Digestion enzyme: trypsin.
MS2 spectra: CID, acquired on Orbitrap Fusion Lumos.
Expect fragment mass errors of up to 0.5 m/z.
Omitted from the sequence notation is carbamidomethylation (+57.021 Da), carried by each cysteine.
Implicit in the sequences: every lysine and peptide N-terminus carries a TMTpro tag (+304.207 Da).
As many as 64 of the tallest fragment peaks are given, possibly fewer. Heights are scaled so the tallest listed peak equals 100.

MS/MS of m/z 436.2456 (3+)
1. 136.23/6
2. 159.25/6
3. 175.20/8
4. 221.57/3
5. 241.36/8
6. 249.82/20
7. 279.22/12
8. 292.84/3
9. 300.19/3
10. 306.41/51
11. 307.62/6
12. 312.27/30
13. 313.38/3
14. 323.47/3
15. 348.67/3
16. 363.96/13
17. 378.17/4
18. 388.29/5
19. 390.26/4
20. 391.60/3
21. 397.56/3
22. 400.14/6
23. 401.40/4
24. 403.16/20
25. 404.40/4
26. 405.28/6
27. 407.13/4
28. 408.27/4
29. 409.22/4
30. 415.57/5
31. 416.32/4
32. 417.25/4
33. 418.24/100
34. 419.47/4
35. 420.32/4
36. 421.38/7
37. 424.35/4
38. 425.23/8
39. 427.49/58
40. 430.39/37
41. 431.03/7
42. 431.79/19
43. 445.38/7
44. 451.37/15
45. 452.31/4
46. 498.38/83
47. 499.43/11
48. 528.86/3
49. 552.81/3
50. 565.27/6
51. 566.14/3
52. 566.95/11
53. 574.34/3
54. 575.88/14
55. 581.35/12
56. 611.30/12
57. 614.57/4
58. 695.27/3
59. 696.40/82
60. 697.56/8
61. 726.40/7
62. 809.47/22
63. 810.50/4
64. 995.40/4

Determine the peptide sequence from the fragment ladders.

Precursor neutral mass is 1305.715 Da (m/z 436.2456, charge state 3+).

y ladder from the C-terminus, baseline water + proton = 19.018:
y1 175.20: +156.18 = R
y2 312.27: +137.07 = H
y4 611.30: +299.03 = a gap that could be L/I + W
y5 726.40: +115.10 = D
Beyond the last y ion, up to the whole peptide (MH+): 580.32 = a gap that could be E + F, or E + M(+15.99), or L/I + Y, after taking off the terminal +304.21

b fragments, read from the N-terminus, starting with one proton (1.007):
b1 418.24: +417.23 = L/I with the terminal +304.21
b2 581.35: +163.11 = Y
b3 696.40: +115.05 = D
b4 809.47: +113.07 = L/I
Subtracting water and the last b ion from MH+: 479.24 = unidentified residues

From b 809.47, y 312.27 and the neutral mass: 185.99 = W

IYDIWHR matches; calculated mass 1305.715 Da. Telling L from I takes more than these masses.

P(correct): 0.99
Marked peaks: b1 = 418.24 | y3 or b5²⁺ = 498.38 | b3 = 696.40 | y4²⁺ = 306.41 | parent-H2O³⁺ = 430.39 | y2 = 312.27 | b4 = 809.47 | y3²⁺ = 249.82 | y5²⁺ = 363.96 | y4 = 611.30 | b2 = 581.35 | b6²⁺ = 566.95 | b3 M+1 = 697.56 | y1 = 175.20 | y6²⁺ = 445.38 | y5 = 726.40 | immonium Y = 136.23 | b4²⁺ = 405.28 | a1 = 390.26 | b4 M+1 = 810.50